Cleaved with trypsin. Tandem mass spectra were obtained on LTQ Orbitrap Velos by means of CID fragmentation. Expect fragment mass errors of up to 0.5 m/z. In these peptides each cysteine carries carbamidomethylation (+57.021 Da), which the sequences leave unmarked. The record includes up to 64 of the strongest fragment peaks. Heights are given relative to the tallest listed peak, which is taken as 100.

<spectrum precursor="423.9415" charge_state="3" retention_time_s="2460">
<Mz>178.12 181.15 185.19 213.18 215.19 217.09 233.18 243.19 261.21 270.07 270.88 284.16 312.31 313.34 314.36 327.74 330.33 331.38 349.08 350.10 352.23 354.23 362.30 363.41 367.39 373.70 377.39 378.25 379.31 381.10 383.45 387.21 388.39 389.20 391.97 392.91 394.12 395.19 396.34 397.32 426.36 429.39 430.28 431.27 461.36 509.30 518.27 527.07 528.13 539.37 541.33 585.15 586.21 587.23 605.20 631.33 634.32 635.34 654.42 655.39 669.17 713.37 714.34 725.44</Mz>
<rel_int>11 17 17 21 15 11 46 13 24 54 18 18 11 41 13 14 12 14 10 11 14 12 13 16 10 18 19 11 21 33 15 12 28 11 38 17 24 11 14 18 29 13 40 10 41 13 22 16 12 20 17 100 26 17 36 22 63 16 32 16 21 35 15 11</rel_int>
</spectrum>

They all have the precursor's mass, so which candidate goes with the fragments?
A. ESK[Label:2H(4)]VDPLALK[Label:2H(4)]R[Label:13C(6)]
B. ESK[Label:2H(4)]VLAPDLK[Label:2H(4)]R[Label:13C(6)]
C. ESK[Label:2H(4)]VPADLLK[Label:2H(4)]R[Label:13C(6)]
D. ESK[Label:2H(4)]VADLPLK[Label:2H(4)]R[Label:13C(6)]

Answer: C
Matched b and y ions by option: 11 for A, 10 for B, 14 for C and 9 for D.

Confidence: high
Interpreted peaks:
m/z 181.15: y1
m/z 217.09: b2
m/z 313.34: y2
m/z 327.74: y5²⁺
m/z 349.08: b3
m/z 363.41: y6²⁺
m/z 381.10: y10³⁺
m/z 426.36: y3
m/z 430.28: b4-H2O
m/z 431.27: b4-H2O M+1
m/z 461.36: y8²⁺
m/z 539.37: y4
m/z 654.42: y5
m/z 655.39: y5 M+1
m/z 725.44: y6